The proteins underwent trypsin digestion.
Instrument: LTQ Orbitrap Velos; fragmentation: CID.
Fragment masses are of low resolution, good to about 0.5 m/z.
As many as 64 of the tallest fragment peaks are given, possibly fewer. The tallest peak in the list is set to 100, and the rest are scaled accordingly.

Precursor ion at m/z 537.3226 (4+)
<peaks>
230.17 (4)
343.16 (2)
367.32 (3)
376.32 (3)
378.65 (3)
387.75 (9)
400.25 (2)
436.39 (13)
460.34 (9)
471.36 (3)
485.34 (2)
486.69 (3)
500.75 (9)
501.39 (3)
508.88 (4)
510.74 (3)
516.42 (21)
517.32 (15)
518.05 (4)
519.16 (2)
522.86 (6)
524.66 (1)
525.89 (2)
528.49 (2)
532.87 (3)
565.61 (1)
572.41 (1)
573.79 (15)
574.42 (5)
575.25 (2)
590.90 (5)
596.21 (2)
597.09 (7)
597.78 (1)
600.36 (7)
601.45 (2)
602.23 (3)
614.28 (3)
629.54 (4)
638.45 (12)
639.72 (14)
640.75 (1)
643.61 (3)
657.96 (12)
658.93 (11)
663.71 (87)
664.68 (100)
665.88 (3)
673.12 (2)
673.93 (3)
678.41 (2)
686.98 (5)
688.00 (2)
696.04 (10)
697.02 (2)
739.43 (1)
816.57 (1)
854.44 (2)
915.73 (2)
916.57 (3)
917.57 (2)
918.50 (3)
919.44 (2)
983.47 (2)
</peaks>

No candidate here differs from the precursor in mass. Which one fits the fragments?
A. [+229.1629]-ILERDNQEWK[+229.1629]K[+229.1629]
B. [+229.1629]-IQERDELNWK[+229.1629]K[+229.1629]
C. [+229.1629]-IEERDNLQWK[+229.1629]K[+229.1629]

Result: B, [+229.1629]-IQERDELNWK[+229.1629]K[+229.1629].

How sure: almost certain, 99%
Peak identities: 343.16 is b1, 376.32 is y1, 436.39 is b5++, 460.34 is y3++, 471.36 is b2, 500.75 is b6++, 516.42 is y8+++, 573.79 is y5++, 600.36 is b3, 601.45 is b3 M+1, 614.28 is b8++, 638.45 is y6++, 696.04 is y7++